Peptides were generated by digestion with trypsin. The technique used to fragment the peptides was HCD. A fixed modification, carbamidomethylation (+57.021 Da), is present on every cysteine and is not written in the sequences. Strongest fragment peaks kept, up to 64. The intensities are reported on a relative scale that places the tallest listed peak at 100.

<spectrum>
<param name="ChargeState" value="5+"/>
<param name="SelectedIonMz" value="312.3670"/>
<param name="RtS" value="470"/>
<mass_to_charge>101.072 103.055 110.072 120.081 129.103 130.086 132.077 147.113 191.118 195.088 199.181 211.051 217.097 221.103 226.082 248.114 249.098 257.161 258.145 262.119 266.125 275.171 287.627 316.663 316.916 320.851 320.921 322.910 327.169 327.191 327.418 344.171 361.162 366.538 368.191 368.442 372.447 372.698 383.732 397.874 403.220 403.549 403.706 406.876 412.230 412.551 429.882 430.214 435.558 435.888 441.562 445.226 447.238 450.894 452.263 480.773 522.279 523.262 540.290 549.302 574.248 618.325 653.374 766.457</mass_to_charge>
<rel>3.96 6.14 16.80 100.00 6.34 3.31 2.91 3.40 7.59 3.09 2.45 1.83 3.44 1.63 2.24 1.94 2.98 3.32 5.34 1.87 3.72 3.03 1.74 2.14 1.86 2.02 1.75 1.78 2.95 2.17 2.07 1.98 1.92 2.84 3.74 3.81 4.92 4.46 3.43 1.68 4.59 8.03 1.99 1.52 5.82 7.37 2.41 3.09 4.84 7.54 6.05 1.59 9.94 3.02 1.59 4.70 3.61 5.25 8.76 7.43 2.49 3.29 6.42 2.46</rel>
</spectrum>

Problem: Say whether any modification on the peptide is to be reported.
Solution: No modifications to list.

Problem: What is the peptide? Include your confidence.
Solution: AFNQHGHLIQHQK - 99%

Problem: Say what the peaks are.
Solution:
120.08 → imm. F
110.07 → imm. H
447.24 → y11^3
540.29 → y4
191.12 → a2
549.30 → y9^2
653.37 → y5
129.10 → y1-H2O
412.23 → y3
258.15 → y2-NH3
523.26 → y4-NH3
480.77 → y8^2
101.07 → imm. Q
266.13 → int(QH)
522.28 → y4-H2O
383.73 → y6^2
147.11 → y1
257.16 → y2-H2O
130.09 → y1-NH3
195.09 → int(HG)
275.17 → y2
366.54 → y9^3
766.46 → y6
327.19 → y5^2
320.85 → y8^3
262.12 → int(FN)
452.26 → y7^2

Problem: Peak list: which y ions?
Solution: y1, y2, y3, y4, y5, y6, y7, y8, y9 and y11.

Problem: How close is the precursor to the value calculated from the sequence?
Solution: The m/z calculates to 312.3665, so the error is +1.6 ppm.

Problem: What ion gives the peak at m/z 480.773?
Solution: The signal at m/z 480.773 is annotated y8^2: the last 8 residues (GHLIQHQK), charge 2+.

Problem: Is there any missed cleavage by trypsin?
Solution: There are none.